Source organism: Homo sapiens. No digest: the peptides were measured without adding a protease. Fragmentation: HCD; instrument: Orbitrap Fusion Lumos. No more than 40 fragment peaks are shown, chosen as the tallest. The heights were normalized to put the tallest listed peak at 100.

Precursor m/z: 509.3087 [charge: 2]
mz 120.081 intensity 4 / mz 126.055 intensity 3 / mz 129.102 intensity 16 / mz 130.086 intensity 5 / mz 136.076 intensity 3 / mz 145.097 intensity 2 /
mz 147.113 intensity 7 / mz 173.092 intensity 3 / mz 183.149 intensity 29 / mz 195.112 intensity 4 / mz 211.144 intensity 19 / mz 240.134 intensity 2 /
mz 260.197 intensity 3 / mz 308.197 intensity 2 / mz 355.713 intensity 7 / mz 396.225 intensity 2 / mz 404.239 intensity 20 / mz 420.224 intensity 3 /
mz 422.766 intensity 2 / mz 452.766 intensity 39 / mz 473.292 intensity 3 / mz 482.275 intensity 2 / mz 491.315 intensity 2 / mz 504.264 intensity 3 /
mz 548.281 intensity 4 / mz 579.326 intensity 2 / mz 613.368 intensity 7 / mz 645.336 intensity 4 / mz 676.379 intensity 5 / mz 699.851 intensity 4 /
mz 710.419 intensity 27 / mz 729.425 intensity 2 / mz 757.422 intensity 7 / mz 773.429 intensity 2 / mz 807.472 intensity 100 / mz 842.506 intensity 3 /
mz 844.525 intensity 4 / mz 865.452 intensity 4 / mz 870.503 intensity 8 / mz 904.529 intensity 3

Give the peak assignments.
260.197 -> y2 +KI, 613.368 -> y5 +PQQ, 710.419 -> y6 +P, 355.713 -> y6^2, 807.472 -> y7 +P, 404.239 -> y7^2, 904.529 -> y8 +P, 452.766 -> y8^2, 211.144 -> b2 +LP, 308.197 -> b3 +P, 183.149 -> a2, 195.112 -> PP internal, 420.224 -> PPPQ internal, 482.275 -> PQQK internal, 548.281 -> PPPQQ internal, 579.326 -> PPQQK internal, 645.336 -> PPPPQQ internal, 676.379 -> PPPQQK internal

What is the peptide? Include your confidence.
LPPPPQQKI
Confidence: 0.99

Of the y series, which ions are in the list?
y2, y5, y6, y7 and y8.

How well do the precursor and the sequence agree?
Referenced to the computed m/z of 509.3082, the error is +1.0 ppm.

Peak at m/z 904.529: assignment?
For m/z 904.529, the assignment is y8: the last 8 residues (PPPPQQKI), charge 1+.